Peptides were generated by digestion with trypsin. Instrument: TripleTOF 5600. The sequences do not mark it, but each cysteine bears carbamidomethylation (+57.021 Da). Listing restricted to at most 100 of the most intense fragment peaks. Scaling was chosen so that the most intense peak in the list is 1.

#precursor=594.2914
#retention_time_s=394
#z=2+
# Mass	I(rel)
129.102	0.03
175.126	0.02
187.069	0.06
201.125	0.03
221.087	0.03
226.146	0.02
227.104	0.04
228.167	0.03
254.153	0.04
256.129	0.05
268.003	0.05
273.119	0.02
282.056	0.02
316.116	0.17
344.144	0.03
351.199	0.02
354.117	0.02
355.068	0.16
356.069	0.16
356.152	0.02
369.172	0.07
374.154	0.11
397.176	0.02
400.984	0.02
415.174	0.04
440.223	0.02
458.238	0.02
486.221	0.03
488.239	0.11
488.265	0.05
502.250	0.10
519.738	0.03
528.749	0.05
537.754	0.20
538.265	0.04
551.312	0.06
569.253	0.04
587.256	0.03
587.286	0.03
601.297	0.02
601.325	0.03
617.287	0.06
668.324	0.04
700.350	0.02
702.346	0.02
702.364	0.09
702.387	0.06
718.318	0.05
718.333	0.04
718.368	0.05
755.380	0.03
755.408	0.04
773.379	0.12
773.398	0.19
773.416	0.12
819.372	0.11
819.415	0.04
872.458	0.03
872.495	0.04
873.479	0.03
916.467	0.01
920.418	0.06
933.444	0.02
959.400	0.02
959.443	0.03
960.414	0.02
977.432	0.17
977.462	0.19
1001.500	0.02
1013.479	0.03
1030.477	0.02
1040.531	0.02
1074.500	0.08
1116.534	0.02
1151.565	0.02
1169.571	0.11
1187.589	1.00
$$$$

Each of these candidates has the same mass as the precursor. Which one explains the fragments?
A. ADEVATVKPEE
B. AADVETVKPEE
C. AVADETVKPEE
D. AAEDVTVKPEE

ADEVATVKPEE (A).

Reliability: 99%
Ions assigned:
  773.398 y7+
  316.116 b3+
  374.154 y3+
  502.250 y4+
  702.364 y6+
  187.069 b2+
  415.174 b4+
  569.253 b6-H2O+
  668.324 b7-H2O+
  486.221 b5+
  755.380 y7-H2O+
  344.144 int DEV
  601.325 y5+
  587.256 b6+
  872.458 y8+
  1001.500 y9+
  1116.534 y10+
  397.176 b4-H2O+
  356.152 y3-H2O+
  1040.531 b10+